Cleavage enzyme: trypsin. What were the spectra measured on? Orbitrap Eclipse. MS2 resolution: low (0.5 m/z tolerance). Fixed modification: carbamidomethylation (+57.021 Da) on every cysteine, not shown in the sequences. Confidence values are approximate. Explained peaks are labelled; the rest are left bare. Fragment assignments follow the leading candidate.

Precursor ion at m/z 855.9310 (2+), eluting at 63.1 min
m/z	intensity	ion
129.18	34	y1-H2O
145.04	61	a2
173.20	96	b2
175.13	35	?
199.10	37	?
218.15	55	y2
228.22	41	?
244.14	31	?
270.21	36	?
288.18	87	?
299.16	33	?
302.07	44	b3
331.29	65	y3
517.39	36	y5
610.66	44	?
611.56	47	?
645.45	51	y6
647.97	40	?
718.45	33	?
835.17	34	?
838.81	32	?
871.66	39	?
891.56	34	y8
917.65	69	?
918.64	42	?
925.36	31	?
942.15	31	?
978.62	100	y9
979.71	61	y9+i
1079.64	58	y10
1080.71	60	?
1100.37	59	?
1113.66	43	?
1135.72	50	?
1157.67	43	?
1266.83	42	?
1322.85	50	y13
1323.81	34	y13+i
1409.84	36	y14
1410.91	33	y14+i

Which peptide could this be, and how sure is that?
TAESGGETSFVQSVIAK
Posterior probability: 0.99

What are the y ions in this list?
y2, y3, y5, y6, y8, y9, y10, y13 and y14.

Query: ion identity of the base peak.
What appears at m/z 978.62 is y9, namely the last 9 residues (SFVQSVIAK), charge 1+.

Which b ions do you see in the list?
b2 and b3.

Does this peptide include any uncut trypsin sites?
No.